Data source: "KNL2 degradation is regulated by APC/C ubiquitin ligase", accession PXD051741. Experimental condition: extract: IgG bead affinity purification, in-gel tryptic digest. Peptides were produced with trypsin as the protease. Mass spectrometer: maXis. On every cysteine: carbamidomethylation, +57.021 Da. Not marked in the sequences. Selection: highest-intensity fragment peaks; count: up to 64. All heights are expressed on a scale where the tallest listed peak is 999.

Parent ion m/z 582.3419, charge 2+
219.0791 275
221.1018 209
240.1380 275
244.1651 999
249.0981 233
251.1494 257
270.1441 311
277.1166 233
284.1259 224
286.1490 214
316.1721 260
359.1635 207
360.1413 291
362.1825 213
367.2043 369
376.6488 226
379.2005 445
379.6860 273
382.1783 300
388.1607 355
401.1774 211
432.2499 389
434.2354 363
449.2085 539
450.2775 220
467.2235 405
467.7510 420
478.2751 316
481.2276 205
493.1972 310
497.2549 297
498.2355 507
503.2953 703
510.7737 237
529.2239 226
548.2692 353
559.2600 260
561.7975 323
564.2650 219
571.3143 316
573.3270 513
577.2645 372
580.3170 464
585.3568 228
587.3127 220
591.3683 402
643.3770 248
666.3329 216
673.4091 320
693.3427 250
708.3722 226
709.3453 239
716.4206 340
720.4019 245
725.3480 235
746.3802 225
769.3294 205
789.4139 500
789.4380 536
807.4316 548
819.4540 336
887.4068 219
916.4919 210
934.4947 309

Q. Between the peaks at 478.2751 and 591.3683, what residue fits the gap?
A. The spacing comes out at 113.0932. That corresponds to leucine or isoleucine (L/I), residue mass 113.0841.

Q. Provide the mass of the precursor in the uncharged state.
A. 1162.669 Da, calculated as (m/z − 1.00728) × 2.

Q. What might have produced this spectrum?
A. {"IVQHLESIPK": "99%"}

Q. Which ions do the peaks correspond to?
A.
y2	244.17
b7	807.43
y5	573.33
b7-H2O	789.41
y8-NH3++	467.75
int(HLES)	467.22
b5	591.37
b4	478.28
y8-NH3	934.49
b6	720.40

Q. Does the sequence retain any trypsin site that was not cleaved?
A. Missed sites: 0.